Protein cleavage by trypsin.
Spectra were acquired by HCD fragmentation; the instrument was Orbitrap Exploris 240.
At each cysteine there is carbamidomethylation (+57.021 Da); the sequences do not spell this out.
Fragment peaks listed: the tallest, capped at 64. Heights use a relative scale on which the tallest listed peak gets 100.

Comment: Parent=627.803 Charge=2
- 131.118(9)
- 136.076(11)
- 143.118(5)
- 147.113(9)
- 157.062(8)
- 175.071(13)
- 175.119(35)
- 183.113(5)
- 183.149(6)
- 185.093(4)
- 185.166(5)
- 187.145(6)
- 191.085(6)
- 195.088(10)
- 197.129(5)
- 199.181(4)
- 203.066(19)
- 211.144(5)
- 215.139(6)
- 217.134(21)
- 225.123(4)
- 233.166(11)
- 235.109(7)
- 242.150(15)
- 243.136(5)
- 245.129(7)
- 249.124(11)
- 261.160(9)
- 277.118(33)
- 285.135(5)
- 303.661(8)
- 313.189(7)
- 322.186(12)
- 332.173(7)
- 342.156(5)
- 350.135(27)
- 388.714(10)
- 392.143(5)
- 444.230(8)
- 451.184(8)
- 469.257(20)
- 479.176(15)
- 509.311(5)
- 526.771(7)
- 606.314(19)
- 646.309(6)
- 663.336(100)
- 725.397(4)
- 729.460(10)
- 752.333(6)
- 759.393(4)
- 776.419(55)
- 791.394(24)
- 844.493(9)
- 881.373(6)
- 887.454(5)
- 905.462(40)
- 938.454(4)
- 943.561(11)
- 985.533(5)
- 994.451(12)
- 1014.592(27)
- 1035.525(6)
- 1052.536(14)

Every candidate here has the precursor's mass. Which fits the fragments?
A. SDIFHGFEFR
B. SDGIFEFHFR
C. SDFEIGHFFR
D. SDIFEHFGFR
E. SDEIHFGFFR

C, peptide SDFEIGHFFR.

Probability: 0.99
Peak annotations: 175.119 y1, 322.186 y2, 469.257 y3, 606.314 y4, 663.336 y5, 332.173 y5++, 776.419 y6, 388.714 y6++, 905.462 y7, 1052.536 y8, 526.771 y8++, 203.066 b2, 350.135 b3, 479.176 b4, 646.309 y5-NH3, 759.393 y6-NH3, 887.454 y7-H2O, 444.230 y7-H2O++, 175.071 a2, 451.184 a4, 195.088 internal GH, 215.139 internal EI-CO, 225.123 internal EI-H2O, 243.136 internal EI, 249.124 internal FE-CO, 277.118 internal FE, 285.135 internal HF, 342.156 internal GHF, 392.143 internal DFE